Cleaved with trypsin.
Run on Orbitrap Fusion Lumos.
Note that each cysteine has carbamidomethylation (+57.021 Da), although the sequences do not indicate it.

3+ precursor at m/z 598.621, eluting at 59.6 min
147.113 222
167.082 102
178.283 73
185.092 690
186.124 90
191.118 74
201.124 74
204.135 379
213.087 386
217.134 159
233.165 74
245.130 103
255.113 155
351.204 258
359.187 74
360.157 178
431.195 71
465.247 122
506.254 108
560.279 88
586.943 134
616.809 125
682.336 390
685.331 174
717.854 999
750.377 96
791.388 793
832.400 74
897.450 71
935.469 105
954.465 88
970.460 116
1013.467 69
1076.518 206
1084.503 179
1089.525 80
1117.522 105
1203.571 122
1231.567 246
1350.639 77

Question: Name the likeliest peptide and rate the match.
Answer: DPFAMRPFFGYNFGK [firm]

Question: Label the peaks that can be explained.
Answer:
ion	m/z
y1	147.11
y2	204.14
y3	351.20
y4	465.25
y6	685.33
y7	832.40
y9	1076.52
y10(2+)	616.81
y11(2+)	682.34
y12(2+)	717.85
y13(2+)	791.39
y14(3+)	560.28
b2	213.09
b3	360.16
b4	431.20
y2-H2O	186.12
a2	185.09
internal PF-CO	217.13
internal PF	245.13
internal AMR	359.19
internal FAMR	506.25